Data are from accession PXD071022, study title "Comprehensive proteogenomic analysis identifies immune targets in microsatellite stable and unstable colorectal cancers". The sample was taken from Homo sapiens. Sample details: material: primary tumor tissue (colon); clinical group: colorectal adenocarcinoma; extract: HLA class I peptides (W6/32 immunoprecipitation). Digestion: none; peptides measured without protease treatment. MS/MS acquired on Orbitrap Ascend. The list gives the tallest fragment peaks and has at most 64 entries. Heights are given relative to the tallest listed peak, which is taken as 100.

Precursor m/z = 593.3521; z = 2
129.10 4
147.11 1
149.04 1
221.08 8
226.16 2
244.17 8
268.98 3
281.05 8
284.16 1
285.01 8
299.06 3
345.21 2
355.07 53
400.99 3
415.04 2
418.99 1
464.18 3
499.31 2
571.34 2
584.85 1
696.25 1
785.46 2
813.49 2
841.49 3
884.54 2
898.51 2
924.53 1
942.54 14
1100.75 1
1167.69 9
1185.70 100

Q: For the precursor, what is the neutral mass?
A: 1184.690 Da. Working: subtract the proton mass 1.00728 from the m/z, then multiply by 2.

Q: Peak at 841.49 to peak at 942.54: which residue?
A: The gap equals 101.05 and corresponds to threonine (T), which has a residue mass of 101.05.

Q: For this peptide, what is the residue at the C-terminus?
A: K = lysine.

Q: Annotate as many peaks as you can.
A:
mz,ion
129.10,y_1-H2O
147.11,y_1
226.16,y_2-H2O
244.17,y_2
284.16,b_3-H2O
345.21,y_3
499.31,y_9++
584.85,parent-NH3++
785.46,y_7
813.49,a_8
841.49,b_8
884.54,y_8
924.53,b_9-H2O
942.54,b_9
1185.70,parent

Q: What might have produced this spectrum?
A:
* STIVNRGITPK [99%]

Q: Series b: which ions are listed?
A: b8 and b9.

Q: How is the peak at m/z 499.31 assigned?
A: The peak at m/z 499.31 is assigned to y_9++, which represents the last 9 residues (IVNRGITPK), charge 2+.